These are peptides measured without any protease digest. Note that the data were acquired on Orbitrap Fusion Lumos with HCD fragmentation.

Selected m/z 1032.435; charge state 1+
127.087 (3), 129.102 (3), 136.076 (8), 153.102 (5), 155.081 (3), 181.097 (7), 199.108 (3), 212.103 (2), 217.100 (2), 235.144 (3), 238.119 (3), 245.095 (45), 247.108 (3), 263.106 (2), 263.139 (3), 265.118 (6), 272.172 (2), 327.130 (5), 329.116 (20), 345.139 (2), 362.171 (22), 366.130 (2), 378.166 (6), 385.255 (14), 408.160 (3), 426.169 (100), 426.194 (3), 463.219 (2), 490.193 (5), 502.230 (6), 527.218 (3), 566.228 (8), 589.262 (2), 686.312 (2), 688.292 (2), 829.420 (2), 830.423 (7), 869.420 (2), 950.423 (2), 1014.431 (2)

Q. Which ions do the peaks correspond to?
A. y2 at 329.116; y3 at 426.169; y4 at 527.218; b2 at 263.139; b3 at 378.166; y2-CH4SO at 265.118; y3-CH4SO at 362.171; y3-H2O at 408.160; y4-CH4SO at 463.219; y5-H2O at 566.228; b6-H2O at 589.262; b7-H2O at 686.312; a2 at 235.144; parent-H2O at 1014.431; int. TP-H2O at 181.097; int. TP at 199.108; int. PM[Oxidation]-CO at 217.100; int. PM[Oxidation] at 245.095; int. DAGT at 345.139; immonium Y at 136.076

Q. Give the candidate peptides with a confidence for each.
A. YVDAGTPM[Oxidation]Y - near certain